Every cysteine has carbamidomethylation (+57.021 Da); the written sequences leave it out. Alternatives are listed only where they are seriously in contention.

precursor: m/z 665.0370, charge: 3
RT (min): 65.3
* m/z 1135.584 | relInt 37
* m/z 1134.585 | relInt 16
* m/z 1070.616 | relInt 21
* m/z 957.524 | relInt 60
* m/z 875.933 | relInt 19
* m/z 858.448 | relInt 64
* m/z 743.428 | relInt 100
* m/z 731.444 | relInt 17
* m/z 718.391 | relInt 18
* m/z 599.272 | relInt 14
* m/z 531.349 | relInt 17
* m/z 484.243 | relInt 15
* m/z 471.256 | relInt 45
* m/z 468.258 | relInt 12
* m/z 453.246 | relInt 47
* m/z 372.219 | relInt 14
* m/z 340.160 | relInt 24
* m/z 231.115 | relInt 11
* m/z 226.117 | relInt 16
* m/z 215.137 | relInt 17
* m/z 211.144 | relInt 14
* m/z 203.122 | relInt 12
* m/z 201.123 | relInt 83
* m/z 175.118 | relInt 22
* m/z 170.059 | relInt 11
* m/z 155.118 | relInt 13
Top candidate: DIK[+114.0429]PQNLLVDPDTAVLK (90%)
Theoretical neutral mass: 1992.0892 Da; Share of listed intensity explained: 70%; Observed mass: 1992.089 Da
Peak labels:
201.123	a2
226.117	internal PQ
340.160	internal PQN
372.219	y7^2
453.246	b3-H2O
468.258	internal K[+114.0429]PQ
471.256	b3
484.243	internal PDTAV
531.349	y5
743.428	y7
858.448	y8
957.524	y9
1070.616	y10

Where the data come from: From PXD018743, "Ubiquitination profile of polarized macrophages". Origin (species): Mus musculus. Sample conditions: material: macrophages; treatment: interleukin-4; extract: K-ε-GG ubiquitin remnant peptide enrichment. Protein cleavage by trypsin. Instrument: Q Exactive; fragmentation: HCD.